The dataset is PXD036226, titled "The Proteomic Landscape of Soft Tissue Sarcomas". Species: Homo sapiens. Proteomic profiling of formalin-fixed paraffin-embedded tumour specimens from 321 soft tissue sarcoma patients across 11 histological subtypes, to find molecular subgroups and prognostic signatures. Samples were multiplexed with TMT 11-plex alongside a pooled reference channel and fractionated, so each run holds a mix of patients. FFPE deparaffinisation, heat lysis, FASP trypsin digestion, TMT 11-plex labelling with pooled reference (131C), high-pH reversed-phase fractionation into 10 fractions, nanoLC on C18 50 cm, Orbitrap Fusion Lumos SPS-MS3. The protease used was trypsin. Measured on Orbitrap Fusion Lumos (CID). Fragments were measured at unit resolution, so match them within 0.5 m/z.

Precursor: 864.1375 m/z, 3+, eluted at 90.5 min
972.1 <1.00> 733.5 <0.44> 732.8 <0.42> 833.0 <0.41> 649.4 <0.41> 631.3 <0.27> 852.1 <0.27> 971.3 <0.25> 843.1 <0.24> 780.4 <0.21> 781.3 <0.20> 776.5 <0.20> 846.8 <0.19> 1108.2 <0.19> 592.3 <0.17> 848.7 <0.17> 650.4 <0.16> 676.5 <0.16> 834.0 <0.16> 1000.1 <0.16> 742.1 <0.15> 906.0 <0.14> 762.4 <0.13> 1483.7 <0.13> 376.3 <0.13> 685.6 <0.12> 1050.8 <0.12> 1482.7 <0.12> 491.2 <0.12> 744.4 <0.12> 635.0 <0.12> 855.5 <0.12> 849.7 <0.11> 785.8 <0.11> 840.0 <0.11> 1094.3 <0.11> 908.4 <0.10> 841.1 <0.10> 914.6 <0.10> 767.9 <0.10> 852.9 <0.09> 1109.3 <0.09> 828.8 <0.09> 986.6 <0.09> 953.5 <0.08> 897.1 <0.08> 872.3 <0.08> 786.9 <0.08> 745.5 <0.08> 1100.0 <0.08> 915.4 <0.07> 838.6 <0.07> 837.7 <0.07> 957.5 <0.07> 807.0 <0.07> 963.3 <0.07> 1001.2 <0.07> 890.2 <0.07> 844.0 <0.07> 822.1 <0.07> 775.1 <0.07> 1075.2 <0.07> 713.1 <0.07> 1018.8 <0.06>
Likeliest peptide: [TMT6plex]-LGTDQPLDQATISLQMGTN[Deamidated]K[TMT6plex], 90%
Mods: a TMT 6/10/11-plex tag on the N-terminus, deamidation on N19 and a TMT 6/10/11-plex tag on K20; Formula: C105[13C]8H190N26[15N]2O38S; Intensity explained: 45%; Residues the ladder does not order: L1-Q5, P6-A10
Ion assignments:
972.1 <1.00>(unknown) 733.5 <0.44>(unknown) 732.8 <0.42>(b12-H2O++) 833.0 <0.41>(b14-H2O++) 649.4 <0.41>(y4) 631.3 <0.27>(y4-H2O) 852.1 <0.27>(unknown) 971.3 <0.25>(unknown) 843.1 <0.24>(unknown) 780.4 <0.21>(y5) 781.3 <0.20>(unknown) 776.5 <0.20>(b13-H2O++) 846.8 <0.19>(unknown) 1108.2 <0.19>(b19++) 592.3 <0.17>(y3) 848.7 <0.17>(unknown) 650.4 <0.16>(y4 iso1) 676.5 <0.16>(b11-H2O++) 834.0 <0.16>(unknown) 1000.1 <0.16>(b17++) 742.1 <0.15>(b12++) 906.0 <0.14>(b15++) 762.4 <0.13>(y5-H2O) 1483.7 <0.13>(b12 iso1) 376.3 <0.13>(y1) 685.6 <0.12>(b11++) 1050.8 <0.12>(b18++) 1482.7 <0.12>(b12) 491.2 <0.12>(y2) 744.4 <0.12>(b5) 635.0 <0.12>(b10++) 855.5 <0.12>(unknown) 849.7 <0.11>(unknown) 785.8 <0.11>(b13++) 840.0 <0.11>(unknown) 1094.3 <0.11>(unknown) 908.4 <0.10>(y6) 841.1 <0.10>(unknown) 914.6 <0.10>(unknown) 767.9 <0.10>(unknown) 852.9 <0.09>(unknown) 1109.3 <0.09>(unknown) 828.8 <0.09>(unknown) 986.6 <0.09>(unknown) 953.5 <0.08>(unknown) 897.1 <0.08>(b15-H2O++) 872.3 <0.08>(unknown) 786.9 <0.08>(unknown) 745.5 <0.08>(unknown) 1100.0 <0.08>(unknown) 915.4 <0.07>(unknown) 838.6 <0.07>(unknown) 837.7 <0.07>(unknown) 957.5 <0.07>(unknown) 807.0 <0.07>(unknown) 963.3 <0.07>(unknown) 1001.2 <0.07>(unknown) 890.2 <0.07>(unknown) 844.0 <0.07>(unknown) 822.1 <0.07>(unknown) 775.1 <0.07>(unknown) 1075.2 <0.07>(unknown) 713.1 <0.07>(unknown) 1018.8 <0.06>(unknown)